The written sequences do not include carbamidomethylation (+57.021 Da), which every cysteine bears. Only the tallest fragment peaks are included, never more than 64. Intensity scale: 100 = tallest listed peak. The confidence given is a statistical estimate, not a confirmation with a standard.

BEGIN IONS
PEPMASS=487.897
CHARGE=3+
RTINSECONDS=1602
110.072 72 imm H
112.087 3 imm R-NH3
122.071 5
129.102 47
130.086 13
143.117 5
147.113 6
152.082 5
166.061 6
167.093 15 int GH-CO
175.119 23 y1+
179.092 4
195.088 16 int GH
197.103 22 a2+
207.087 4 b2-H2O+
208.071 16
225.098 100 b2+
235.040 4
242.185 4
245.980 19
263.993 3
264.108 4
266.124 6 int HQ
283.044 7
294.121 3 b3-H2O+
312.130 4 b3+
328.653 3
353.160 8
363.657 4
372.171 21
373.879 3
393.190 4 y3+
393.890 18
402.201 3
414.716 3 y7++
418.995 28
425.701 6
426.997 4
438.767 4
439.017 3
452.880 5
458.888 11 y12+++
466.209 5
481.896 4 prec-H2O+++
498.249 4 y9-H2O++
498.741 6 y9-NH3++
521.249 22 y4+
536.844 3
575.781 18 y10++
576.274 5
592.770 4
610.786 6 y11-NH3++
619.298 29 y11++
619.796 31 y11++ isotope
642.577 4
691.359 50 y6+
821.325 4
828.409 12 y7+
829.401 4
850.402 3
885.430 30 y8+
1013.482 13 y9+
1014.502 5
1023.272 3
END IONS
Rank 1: SHSHQGHGIQSMR (firm, 99%)
Modified residues: none
Chemical formula: C58H92N24O19S
Bonds covered: 10 of 12
Protein match: Cilia- and flagella-associated protein 43 (CFAP43, Q8NDM7)
Location: 678-690
Observed mass: 1460.669 Da

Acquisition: Taxon: Homo sapiens. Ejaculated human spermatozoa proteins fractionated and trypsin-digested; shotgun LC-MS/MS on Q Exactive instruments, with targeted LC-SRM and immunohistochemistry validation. Experimental condition: material: ejaculated spermatozoa. Peptides were produced with trypsin as the protease. The method of fragmentation was HCD.